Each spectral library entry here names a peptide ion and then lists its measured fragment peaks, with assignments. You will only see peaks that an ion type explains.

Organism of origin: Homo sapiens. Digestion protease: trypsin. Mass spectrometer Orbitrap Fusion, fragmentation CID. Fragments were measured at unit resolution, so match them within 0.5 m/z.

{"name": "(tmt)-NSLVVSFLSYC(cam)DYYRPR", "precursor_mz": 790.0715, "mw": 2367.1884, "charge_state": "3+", "peak_list": [[377.9,100,"y5^2"],[544.3,24,"b3"],[574.4,24,"y4-NH3"],[640.2,34,"y9^2"],[643.6,68,"b4"],[670.5,19,"b10^2"],[737.4,19,"y5-NH3"],[742.4,35,"b5"],[750.3,29,"b11^2"],[754.2,49,"y5"],[811.5,30,"b6-H2O"],[829.5,36,"b6"],[976.4,23,"b7"],[1012.8,65,"y16^2"],[1049.2,63,"b15^2"],[1097.6,28,"b16^2"],[1614.9,42,"b12"]]}
Confidence: 99%

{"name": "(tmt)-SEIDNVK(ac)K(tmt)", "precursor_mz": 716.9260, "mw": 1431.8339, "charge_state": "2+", "peak_list": [[317.1,8,"b1"],[376.2,20,"y1"],[446.2,19,"b2"],[559.3,21,"b3"],[645.4,9,"y3"],[657.3,7,"b4-NH3"],[674.4,100,"b4"],[708.0,96,"precursor-H2O^2"],[759.4,67,"y4"],[760.4,12,"y4+i"],[788.5,16,"b5"],[874.4,23,"y5"],[887.5,18,"b6"],[987.6,17,"y6"],[1057.5,18,"b7"],[1116.8,7,"y7"]]}
Confidence: 99%

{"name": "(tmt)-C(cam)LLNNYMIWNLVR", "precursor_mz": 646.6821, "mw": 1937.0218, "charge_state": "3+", "peak_list": [[274.1,9,"y2"],[422.8,9,"b5^2"],[466.3,8,"y7^2"],[501.2,17,"y4"],[504.4,100,"b6^2"],[547.7,11,"y8^2"],[569.8,38,"b7^2"],[604.7,46,"y9^2"],[626.2,88,"b8^2"],[687.3,62,"y5"],[688.4,12,"y5+i"],[776.8,7,"b10^2"],[800.4,35,"y6"],[801.5,11,"y6+i"],[833.1,70,"b11^2"],[844.3,18,"b5"],[882.6,33,"b12^2"],[931.5,29,"y7"]]}
Confidence: 99%

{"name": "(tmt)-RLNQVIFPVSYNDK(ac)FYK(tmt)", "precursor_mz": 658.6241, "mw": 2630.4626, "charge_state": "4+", "peak_list": [[376.3,56,"y1"],[377.3,8,"y1+i"],[429.0,9,"y4^2"],[477.5,38,"b6^2"],[539.4,100,"y2"],[540.5,25,"y2+i"],[551.1,53,"b7^2"],[643.7,31,"b14-H2O^3 or b14-NH3^3"],[683.6,18,"b10-H2O^2"],[686.4,58,"y3"],[687.4,17,"y3+i"],[692.8,51,"b10^2"],[698.8,78,"b15^3"],[753.0,39,"b16^3"],[773.9,15,"b11^2"],[856.5,4,"y4"],[888.9,34,"b13^2"],[974.0,75,"b14^2"]]}
Confidence: 99%